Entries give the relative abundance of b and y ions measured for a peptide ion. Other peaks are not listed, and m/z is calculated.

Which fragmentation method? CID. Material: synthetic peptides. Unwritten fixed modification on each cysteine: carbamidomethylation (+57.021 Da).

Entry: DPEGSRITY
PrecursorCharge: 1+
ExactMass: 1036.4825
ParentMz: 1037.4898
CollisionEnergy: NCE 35
peak_list:
  342.1296: 1  # b3
  396.2129: 1  # y3
  399.1510: 1  # b4
  486.1831: 1  # b5
  552.3140: 1  # y4
  639.3461: 1  # y5
  642.2842: 1  # b6
  696.3675: 7  # y6
  755.3682: 1  # b7
  825.4101: 1  # y7
  856.4159: 1  # b8
  922.4629: 100  # y8

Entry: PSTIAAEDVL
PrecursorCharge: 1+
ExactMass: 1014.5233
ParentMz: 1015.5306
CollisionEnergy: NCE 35
peak_list:
  286.1397: 1  # b3
  346.1973: 1  # y3
  399.2238: 3  # b4
  470.2609: 8  # b5
  475.2399: 1  # y4
  541.2980: 9  # b6
  546.2770: 1  # y5
  617.3141: 3  # y6
  670.3406: 23  # b7
  730.3981: 2  # y7
  785.3676: 64  # b8
  831.4458: 1  # y8
  884.4360: 100  # b9
  918.4778: 1  # y9

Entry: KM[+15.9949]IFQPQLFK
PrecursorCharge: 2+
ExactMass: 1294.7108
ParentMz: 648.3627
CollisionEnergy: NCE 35
peak_list:
  276.1376: 11  # b2
  294.1812: 19  # y2
  332.6780: 1  # b5++
  381.2044: 1  # b6++
  389.2217: 13  # b3
  407.2653: 10  # y3
  445.2336: 4  # b7++
  454.2554: 2  # y7++
  501.7757: 16  # b8++
  510.7975: 1  # y8++
  535.3239: 5  # y4
  536.2901: 19  # b4
  575.3099: 11  # b9++
  584.3152: 46  # y9++
  632.3766: 100  # y5
  664.3487: 25  # b5
  760.4352: 19  # y6
  761.4014: 9  # b6
  889.4600: 13  # b7
  907.5036: 63  # y7
  1002.5441: 33  # b8
  1020.5877: 70  # y8
  1149.6125: 25  # b9
  1167.6230: 80  # y9

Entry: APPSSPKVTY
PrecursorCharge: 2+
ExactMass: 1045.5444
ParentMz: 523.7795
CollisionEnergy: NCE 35
peak_list:
  169.0972: 15  # b2
  182.0812: 14  # y1
  266.1499: 3  # b3
  283.1288: 5  # y2
  333.1845: 1  # b7++
  353.1819: 3  # b4
  382.1973: 1  # y3
  382.7187: 1  # b8++
  391.2082: 1  # y7++
  433.2425: 9  # b9++
  439.7346: 56  # y8++
  440.2140: 56  # b5
  488.2609: 56  # y9++
  510.2922: 1  # y4
  537.2667: 1  # b6
  607.3450: 11  # y5
  665.3617: 1  # b7
  694.3770: 5  # y6
  764.4301: 7  # b8
  781.4091: 6  # y7
  865.4778: 19  # b9
  878.4618: 100  # y8
  975.5146: 1  # y9

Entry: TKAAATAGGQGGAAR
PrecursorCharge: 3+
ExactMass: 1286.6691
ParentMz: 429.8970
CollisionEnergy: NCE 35
peak_list:
  159.1002: 2  # y3++
  175.1190: 28  # y1
  216.1217: 8  # y5++
  222.1343: 1  # b5++
  230.1499: 16  # b2
  246.1561: 16  # y2
  280.1510: 25  # y6++
  301.1870: 7  # b3
  308.1767: 51  # b7++
  308.6617: 51  # y7++
  317.1932: 15  # y3
  336.6874: 47  # b8++
  337.1725: 47  # y8++
  365.1981: 33  # b9++
  372.2242: 25  # b4
  372.6910: 64  # y9++
  374.2146: 78  # y4
  423.2148: 100  # y10++
  431.2361: 2  # y5
  443.2613: 28  # b5
  457.7382: 26  # b11++
  458.7334: 20  # y11++
  486.2489: 20  # b12++
  521.7675: 17  # b13++
  544.3090: 40  # b6
  557.2860: 12  # b14++
  559.2947: 26  # y6
  615.3461: 46  # b7
  616.3162: 30  # y7
  672.3675: 25  # b8
  673.3376: 27  # y8
  729.3890: 29  # b9
  744.3748: 1  # y9
  857.4476: 1  # b10
  914.4690: 2  # b11

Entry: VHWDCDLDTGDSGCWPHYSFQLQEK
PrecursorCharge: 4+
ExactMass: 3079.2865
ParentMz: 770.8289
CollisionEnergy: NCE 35
peak_list:
  237.1346: 6  # b2
  259.1526: 2  # y4++
  269.6241: 2  # b4++
  276.1554: 3  # y2
  323.1819: 1  # y5++
  349.6394: 1  # b5++
  393.8646: 2  # y9+++
  396.7162: 2  # y6++
  404.2140: 2  # y3
  407.1529: 9  # b6++
  423.2139: 8  # b3
  426.2155: 3  # y10+++
  463.6949: 24  # b7++
  488.2420: 4  # y11+++
  517.2980: 5  # y4
  521.2084: 27  # b8++
  538.2408: 4  # b4
  571.7322: 58  # b9++
  589.6033: 13  # y14+++
  590.2933: 8  # y9++
  600.2429: 28  # b10++
  627.9457: 12  # y15+++
  638.8196: 14  # y10++
  645.3566: 5  # y5
  646.9528: 13  # y16+++
  657.7564: 40  # b11++
  680.6354: 71  # y17+++
  698.2715: 12  # b5
  701.2724: 34  # b12++
  729.7831: 8  # b13++
  731.8593: 8  # y11++
  734.6195: 10  # b18+++
  756.6724: 6  # y19+++
  763.6302: 4  # b19+++
  792.4250: 2  # y6
  795.0147: 7  # y20+++
  811.8746: 13  # y12++
  812.6530: 12  # b20+++
  813.2985: 40  # b6
  840.3854: 99  # y13++
  848.3583: 3  # y21+++
  855.3392: 2  # b21+++
  879.4570: 6  # y7
  883.9014: 85  # y14++
  886.7006: 3  # y22+++
  893.0339: 3  # b22+++
  902.8381: 8  # b15++
  926.3825: 29  # b7
  941.4149: 92  # y15++
  948.7270: 11  # y23+++
  951.3645: 12  # b16++
  969.9256: 100  # y16++
  978.7343: 6  # b24+++
  994.4133: 6  # y24+++
  1020.4495: 53  # y17++
  1041.4094: 27  # b8
  1042.5204: 18  # y8
  1077.9629: 52  # y18++
  1101.4257: 2  # b18++
  1134.5049: 2  # y19++
  1142.4572: 12  # b9
  1179.5793: 6  # y9
  1199.4786: 3  # b10
  1218.4758: 2  # b20++
  1276.6321: 4  # y10
  1282.5051: 3  # b21++
  1314.5055: 1  # b11
  1329.5472: 1  # y22++
  1339.0472: 1  # b22++
  1458.5591: 1  # b13

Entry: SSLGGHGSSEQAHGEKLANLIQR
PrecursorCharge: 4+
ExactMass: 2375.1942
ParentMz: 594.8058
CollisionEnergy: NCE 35
peak_list:
  175.0713: 2  # b2
  175.1190: 2  # y1
  265.1765: 1  # y4++
  270.1323: 6  # b6++
  288.1554: 1  # b3
  303.1775: 6  # y2
  319.2064: 1  # y8+++
  322.1979: 1  # y5++
  342.1590: 1  # b8++
  345.1768: 2  # b4
  357.7165: 1  # y6++
  362.2206: 1  # y9+++
  381.2278: 1  # y10+++
  385.6750: 1  # b9++
  402.1983: 2  # b5
  414.2585: 1  # y7++
  416.2616: 27  # y3
  426.9141: 17  # y11+++
  431.5253: 1  # b14+++
  450.5931: 7  # y12+++
  474.5395: 1  # b15+++
  478.3060: 2  # y8++
  493.2793: 6  # y13+++
  514.2256: 5  # b11++
  517.2379: 2  # b16+++
  529.3456: 18  # y4
  536.2935: 3  # y14+++
  539.2573: 12  # b6
  542.8273: 7  # y9++
  549.7441: 9  # b12++
  554.9326: 5  # b17+++
  565.3042: 7  # y15+++
  571.3380: 33  # y10++
  578.6116: 17  # b18+++
  596.2787: 1  # b7
  613.3220: 29  # y17+++
  616.6259: 2  # b19+++
  618.2736: 7  # b13++
  639.8675: 39  # y11++
  643.3886: 20  # y5
  646.7844: 1  # b14++
  654.3206: 4  # b20+++
  659.0083: 23  # y18+++
  675.3860: 16  # y12++
  678.0155: 20  # y19+++
  683.3107: 4  # b8
  697.0226: 100  # y20+++
  711.3057: 4  # b15++
  714.4257: 10  # y6
  734.7014: 21  # b22+++
  734.7173: 21  # y21+++
  739.4153: 7  # y13++
  763.7280: 6  # y22+++
  770.3428: 1  # b9
  775.3531: 10  # b16++
  827.5098: 5  # y7
  831.8951: 4  # b17++
  847.4526: 3  # y15++
  867.4137: 6  # b18++
  890.9686: 1  # y16++
  899.3854: 4  # b10
  919.4794: 12  # y17++
  924.4352: 2  # b19++
  955.6047: 1  # y8
  980.9772: 1  # b20++
  988.0089: 1  # y18++
  1016.5196: 1  # y19++
  1027.4440: 3  # b11
  1084.6473: 1  # y9
  1098.4811: 4  # b12
  1101.5486: 1  # b22++
  1101.5724: 1  # y21++
  1141.6688: 1  # y10
  1235.5399: 1  # b13
  1278.7277: 1  # y11
  1292.5614: 1  # b14
  1421.6040: 1  # b15

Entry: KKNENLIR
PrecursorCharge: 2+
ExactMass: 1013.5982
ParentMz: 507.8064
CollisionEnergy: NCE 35
peak_list:
  175.1190: 11  # y1
  257.1972: 1  # b2
  258.1686: 1  # y4++
  288.2030: 88  # y2
  364.2085: 1  # b6++
  371.2401: 1  # b3
  401.2871: 1  # y3
  420.7505: 1  # b7++
  515.3300: 1  # y4
  614.3256: 1  # b5
  644.3726: 1  # y5
  727.4097: 100  # b6
  758.4155: 1  # y6
  840.4938: 15  # b7
  886.5105: 1  # y7

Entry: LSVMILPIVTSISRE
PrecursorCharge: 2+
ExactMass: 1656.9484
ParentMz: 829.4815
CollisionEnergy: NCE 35
peak_list:
  300.1918: 1  # b3
  304.1616: 2  # y2
  391.1936: 4  # y3
  396.2165: 1  # y7++
  431.2323: 8  # b4
  501.2849: 1  # y9++
  504.2776: 5  # y4
  544.3163: 18  # b5
  591.3097: 6  # y5
  614.3690: 2  # y11++
  657.4004: 36  # b6
  692.3574: 15  # y6
  729.4235: 5  # y13++
  754.4532: 6  # b7
  755.9549: 63  # b14++
  772.9395: 3  # y14++
  791.4258: 12  # y7
  867.5372: 7  # b8
  904.5098: 2  # y8
  966.6057: 7  # b9
  1001.5626: 100  # y9
  1067.6533: 5  # b10
  1114.6466: 32  # y10
  1154.6853: 3  # b11
  1227.7307: 11  # y11
  1267.7694: 2  # b12
  1354.8014: 2  # b13
  1358.7712: 1  # y12
  1510.9026: 1  # b14
  1544.8716: 1  # y14

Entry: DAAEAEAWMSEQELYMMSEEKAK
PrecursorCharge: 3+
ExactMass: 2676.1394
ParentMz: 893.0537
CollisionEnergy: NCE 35
peak_list:
  258.1085: 1  # b3
  387.1510: 6  # b4
  458.1881: 7  # b5
  475.2875: 1  # y4
  477.2252: 1  # y8++
  558.7568: 1  # y9++
  587.2308: 8  # b6
  604.3301: 1  # y5
  615.2989: 2  # y10++
  658.2679: 15  # b7
  691.3621: 2  # y6
  743.8494: 2  # y12++
  808.3707: 10  # y13++
  844.3472: 16  # b8
  851.8868: 64  # y14++
  917.4070: 66  # y15++
  953.4431: 4  # y8
  975.3876: 11  # b9
  1010.4467: 100  # y16++
  1045.9652: 68  # y17++
  1062.4197: 4  # b10
  1110.4866: 73  # y18++
  1116.5063: 2  # y9
  1146.0051: 88  # y19++
  1191.4623: 1  # b11
  1210.5264: 39  # y20++
  1230.5056: 1  # b21++
  1246.0449: 11  # y21++
  1266.0242: 4  # b22++
  1281.5635: 1  # y22++
  1319.5209: 1  # b12
  1358.6331: 1  # y11
  1448.5635: 1  # b13
  1486.6917: 1  # y12
  1561.6475: 1  # b14
  1724.7108: 1  # b15

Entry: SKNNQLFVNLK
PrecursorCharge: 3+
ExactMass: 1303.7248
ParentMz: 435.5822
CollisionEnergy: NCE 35
peak_list:
  130.6021: 1  # y2++
  147.1128: 1  # y1
  187.6235: 1  # y3++
  216.1343: 5  # b2
  222.6137: 1  # b4++
  237.1577: 1  # y4++
  260.1969: 1  # y2
  286.6430: 17  # b5++
  310.6920: 17  # y5++
  330.1772: 7  # b3
  343.1850: 49  # b6++
  367.2340: 6  # y6++
  374.2398: 5  # y3
  416.7192: 16  # b7++
  444.2201: 2  # b4
  466.2534: 1  # b8++
  473.3082: 31  # y4
  488.2847: 1  # y8++
  523.2749: 1  # b9++
  545.3062: 4  # y9++
  572.2787: 12  # b5
  579.8170: 1  # b10++
  609.3537: 2  # y10++
  620.3766: 100  # y5
  685.3628: 5  # b6
  733.4607: 14  # y6
  832.4312: 1  # b7
  861.5193: 1  # y7
  1045.5425: 1  # b9
  1089.6051: 1  # y9

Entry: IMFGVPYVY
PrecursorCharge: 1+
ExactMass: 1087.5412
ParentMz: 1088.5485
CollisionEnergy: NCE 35
peak_list:
  392.2002: 1  # b3
  444.2129: 1  # y3
  449.2217: 1  # b4
  541.2657: 100  # y4
  548.2901: 14  # b5
  640.3341: 2  # y5
  645.3429: 2  # b6
  697.3555: 3  # y6
  808.4062: 31  # b7
  844.4240: 11  # y7
  907.4746: 94  # b8
  975.4645: 1  # y8

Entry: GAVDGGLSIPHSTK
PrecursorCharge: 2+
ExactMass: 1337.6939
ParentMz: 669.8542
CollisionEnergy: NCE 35
peak_list:
  228.1343: 1  # b3
  248.1605: 2  # y2
  335.1925: 6  # y3
  343.1612: 4  # b4
  385.2138: 1  # y7++
  400.1827: 1  # b5
  457.2041: 2  # b6
  470.2665: 1  # y9++
  472.2514: 4  # y4
  498.7773: 8  # y10++
  546.2776: 1  # b12++
  556.2908: 10  # y11++
  569.3042: 100  # y5
  570.2882: 33  # b7
  596.8015: 2  # b13++
  605.8250: 14  # y12++
  641.3435: 2  # y13++
  657.3203: 5  # b8
  682.3882: 12  # y6
  769.4203: 42  # y7
  770.4043: 27  # b9
  867.4570: 1  # b10
  882.5043: 8  # y8
  939.5258: 9  # y9
  996.5472: 15  # y10
  1004.5160: 6  # b11
  1091.5480: 3  # b12
  1111.5742: 11  # y11
  1192.5957: 2  # b13
  1210.6426: 1  # y12
  1281.6797: 1  # y13

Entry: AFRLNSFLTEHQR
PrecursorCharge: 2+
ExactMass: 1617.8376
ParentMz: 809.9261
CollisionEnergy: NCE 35
peak_list:
  303.1775: 12  # y2
  345.1901: 7  # b6++
  375.2139: 16  # b3
  392.2090: 9  # y6++
  440.2365: 76  # y3
  465.7432: 6  # y7++
  475.2664: 6  # b8++
  488.2980: 13  # b4
  509.2592: 10  # y8++
  525.7902: 17  # b9++
  566.2807: 20  # y9++
  569.2791: 36  # y4
  590.3115: 3  # b10++
  602.3409: 29  # b5
  658.8409: 22  # b11++
  670.3267: 20  # y5
  700.8733: 37  # y11++
  722.8702: 41  # b12++
  774.4075: 71  # y12++
  783.4108: 50  # y6
  836.4413: 10  # b7
  930.4792: 24  # y7
  949.5254: 18  # b8
  1017.5112: 30  # y8
  1050.5731: 11  # b9
  1131.5542: 41  # y9
  1179.6157: 100  # b10
  1244.6382: 36  # y10
  1316.6746: 29  # b11
  1444.7332: 37  # b12